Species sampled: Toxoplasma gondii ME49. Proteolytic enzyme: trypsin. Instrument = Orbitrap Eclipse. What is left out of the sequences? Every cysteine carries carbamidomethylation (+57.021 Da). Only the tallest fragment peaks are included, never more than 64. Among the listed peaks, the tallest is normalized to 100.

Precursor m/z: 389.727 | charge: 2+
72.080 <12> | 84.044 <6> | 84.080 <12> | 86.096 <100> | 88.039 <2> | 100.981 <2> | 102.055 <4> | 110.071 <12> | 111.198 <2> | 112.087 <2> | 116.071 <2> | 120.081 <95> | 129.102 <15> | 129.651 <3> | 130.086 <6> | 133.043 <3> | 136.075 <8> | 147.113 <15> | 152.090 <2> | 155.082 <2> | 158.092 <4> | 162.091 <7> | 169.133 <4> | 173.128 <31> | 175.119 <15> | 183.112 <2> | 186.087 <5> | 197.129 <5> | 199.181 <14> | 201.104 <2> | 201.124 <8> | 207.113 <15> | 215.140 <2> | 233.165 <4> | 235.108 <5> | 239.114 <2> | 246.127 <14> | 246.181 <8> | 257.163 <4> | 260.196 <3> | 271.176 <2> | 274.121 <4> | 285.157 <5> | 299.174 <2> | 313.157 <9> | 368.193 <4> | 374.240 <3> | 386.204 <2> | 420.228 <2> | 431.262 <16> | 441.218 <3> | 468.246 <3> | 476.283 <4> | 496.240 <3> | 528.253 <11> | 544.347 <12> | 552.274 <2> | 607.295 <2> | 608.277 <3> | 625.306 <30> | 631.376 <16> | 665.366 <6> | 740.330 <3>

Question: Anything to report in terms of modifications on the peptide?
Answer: No modifications to list.

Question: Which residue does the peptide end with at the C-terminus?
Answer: Residue: lysine (K).

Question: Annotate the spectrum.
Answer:
86.096: imm L/I
120.081: imm F
173.128: int. SI-CO
431.262: y5
631.376: y7
129.102: y1-H2O
207.113: a2
147.113: y1
84.080: imm K-NH3
72.080: imm V
544.347: y6
246.181: y2
201.124: int. SI
130.086: y1-NH3
235.108: b2
285.157: int. GGAV
186.087: int. GGA
374.240: y4
183.112: int. SI-H2O
299.174: int. IGGA

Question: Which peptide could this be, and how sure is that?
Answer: FSIGGAVK (99%)

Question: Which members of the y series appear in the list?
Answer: y1, y2, y4, y5, y6 and y7.